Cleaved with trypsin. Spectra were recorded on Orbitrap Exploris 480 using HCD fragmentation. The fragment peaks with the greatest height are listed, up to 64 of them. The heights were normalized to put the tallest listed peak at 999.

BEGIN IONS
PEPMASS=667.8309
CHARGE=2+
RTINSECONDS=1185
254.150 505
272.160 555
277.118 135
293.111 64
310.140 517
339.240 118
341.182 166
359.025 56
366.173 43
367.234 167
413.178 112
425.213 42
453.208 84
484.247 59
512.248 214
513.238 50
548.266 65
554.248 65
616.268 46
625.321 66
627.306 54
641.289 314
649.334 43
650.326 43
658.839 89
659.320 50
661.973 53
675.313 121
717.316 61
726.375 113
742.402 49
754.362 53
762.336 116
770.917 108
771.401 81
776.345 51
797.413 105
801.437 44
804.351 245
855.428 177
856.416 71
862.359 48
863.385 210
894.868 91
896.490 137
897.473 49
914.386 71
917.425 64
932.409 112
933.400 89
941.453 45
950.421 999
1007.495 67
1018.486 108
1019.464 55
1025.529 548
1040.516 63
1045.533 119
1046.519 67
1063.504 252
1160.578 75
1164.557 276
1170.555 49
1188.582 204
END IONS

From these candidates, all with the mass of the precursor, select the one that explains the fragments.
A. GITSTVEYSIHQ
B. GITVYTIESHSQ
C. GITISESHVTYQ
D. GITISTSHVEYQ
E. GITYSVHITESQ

GITISTSHVEYQ, candidate D. Matching b and y ions: 6 for A, 4 for B, 8 for C, 12 for D and 4 for E.

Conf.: almost certain
Peaks accounted for: b3-H2O = 254.15, b3 = 272.16, y2-NH3 = 293.11, y2 = 310.14, b4-H2O = 367.23, internal STSH = 413.18, internal TSHV = 425.21, internal SHVE = 453.21, p-H2O++ = 658.84, p-NH3++ = 659.32, y5 = 675.31, y6 = 762.34, b8 = 797.41, y7 = 863.39, b9 = 896.49, y8-H2O = 932.41, y8-NH3 = 933.40, y8 = 950.42, b10 = 1025.53, y9 = 1063.50, y10 = 1164.56, b11 = 1188.58